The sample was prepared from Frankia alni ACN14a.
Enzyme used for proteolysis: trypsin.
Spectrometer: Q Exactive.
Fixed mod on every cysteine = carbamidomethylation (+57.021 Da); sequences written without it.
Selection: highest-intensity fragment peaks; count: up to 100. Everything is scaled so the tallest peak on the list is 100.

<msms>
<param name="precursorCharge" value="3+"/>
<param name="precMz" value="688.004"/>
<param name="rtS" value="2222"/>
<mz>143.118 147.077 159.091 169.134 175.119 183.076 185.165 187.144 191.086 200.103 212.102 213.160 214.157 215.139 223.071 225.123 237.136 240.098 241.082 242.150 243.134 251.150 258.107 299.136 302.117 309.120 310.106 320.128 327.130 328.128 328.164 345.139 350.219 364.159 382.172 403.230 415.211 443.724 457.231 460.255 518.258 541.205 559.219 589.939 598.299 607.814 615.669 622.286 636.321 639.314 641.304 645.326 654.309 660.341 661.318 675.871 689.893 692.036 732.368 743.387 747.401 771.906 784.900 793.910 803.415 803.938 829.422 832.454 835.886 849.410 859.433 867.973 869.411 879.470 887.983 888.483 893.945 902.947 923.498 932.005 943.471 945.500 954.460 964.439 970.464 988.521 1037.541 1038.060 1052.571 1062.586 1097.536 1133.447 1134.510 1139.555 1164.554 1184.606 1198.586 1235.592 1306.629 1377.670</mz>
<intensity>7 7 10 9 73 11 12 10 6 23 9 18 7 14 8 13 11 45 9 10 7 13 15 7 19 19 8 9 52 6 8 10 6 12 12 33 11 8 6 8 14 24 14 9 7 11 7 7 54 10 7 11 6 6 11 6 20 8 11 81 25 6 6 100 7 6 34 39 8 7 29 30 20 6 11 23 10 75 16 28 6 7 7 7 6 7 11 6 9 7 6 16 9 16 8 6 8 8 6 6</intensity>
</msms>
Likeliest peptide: EQSMTITGGSALPRDDIDR
P(correct): 0.90
Mods: none
Elemental formula: C83H140N26O33S
Calculated monoisotopic mass: 2060.9797 Da
Bonds covered: 10 of 18
Source protein: Chaperone protein DnaK (dnaK, Q0RBC4)
Organism: Frankia alni
What each peak is: y1 175.119 | int TI-CO 187.144 | int TI 215.139 | b2-H2O 240.098 | b2-NH3 241.082 | b2 258.107 | int SMT-H2O 302.117 | int SMT 320.128 | b3-H2O 327.130 | b3 345.139 | y3 403.230 | y7(2+) 443.724 | y4 518.258 | b5-H2O 559.219 | y11(2+) 607.814 | y12(2+) 636.321 | y14(2+) 743.387 | y15-H2O(2+) 784.900 | y15(2+) 793.910 | y16(2+) 859.433 | y7-NH3 869.411 | y17-H2O(2+) 893.945 | y17(2+) 902.947